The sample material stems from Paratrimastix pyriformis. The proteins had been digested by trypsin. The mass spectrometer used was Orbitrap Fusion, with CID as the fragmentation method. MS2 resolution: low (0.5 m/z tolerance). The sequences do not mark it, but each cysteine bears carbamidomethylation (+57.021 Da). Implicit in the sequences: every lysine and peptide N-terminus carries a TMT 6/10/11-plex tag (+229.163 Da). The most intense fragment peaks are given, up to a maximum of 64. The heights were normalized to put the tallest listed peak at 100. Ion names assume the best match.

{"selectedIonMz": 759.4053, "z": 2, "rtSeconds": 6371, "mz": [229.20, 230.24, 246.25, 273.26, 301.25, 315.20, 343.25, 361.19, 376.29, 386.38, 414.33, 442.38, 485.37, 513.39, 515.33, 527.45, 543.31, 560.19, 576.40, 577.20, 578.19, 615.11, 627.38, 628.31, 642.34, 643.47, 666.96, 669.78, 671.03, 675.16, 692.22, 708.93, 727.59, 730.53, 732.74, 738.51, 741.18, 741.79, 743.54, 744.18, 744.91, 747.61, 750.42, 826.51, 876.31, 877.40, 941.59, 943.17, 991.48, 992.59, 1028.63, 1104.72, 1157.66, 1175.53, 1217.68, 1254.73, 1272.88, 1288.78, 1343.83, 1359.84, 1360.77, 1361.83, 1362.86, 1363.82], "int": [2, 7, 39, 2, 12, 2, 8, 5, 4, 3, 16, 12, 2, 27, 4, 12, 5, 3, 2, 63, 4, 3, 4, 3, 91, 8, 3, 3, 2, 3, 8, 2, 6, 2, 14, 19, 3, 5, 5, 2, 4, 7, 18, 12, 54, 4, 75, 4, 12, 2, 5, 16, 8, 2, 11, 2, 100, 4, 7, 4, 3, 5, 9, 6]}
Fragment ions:
  246.25 y_2
  361.19 y_3
  577.20 y_5
  692.22 y_6
  876.31 y_8
  991.48 y_9
  1104.72 y_10
  1217.68 y_11
  301.25 b_1
  414.33 b_2
  527.45 b_3
  642.34 b_4
  826.51 b_6
  941.59 b_7
  1028.63 b_8
  1157.66 b_9
  1272.88 b_10
  1343.83 b_11
  229.20 y_2-17
  343.25 y_3-18
  560.19 y_5-17
  738.51 b_5-17
  1254.73 b_10-18
  273.26 a_1
  386.38 a_2
  727.59 a_5
  750.42 parent-18(2+)
  578.19 y_5 M+1
  643.47 b_4 M+1
  877.40 y_8 M+1
  992.59 y_9 M+1
ID: ALLDIADSEDAR
Confidence: 99%
Monoisotopic mass: 1516.7936 Da
Precursor mass error: +1.6 ppm
Explained intensity: 79%
Bonds covered: 10 of 11
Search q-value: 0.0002
Observed mass: 1516.796 Da
Residues the ladder does not order: I5-A6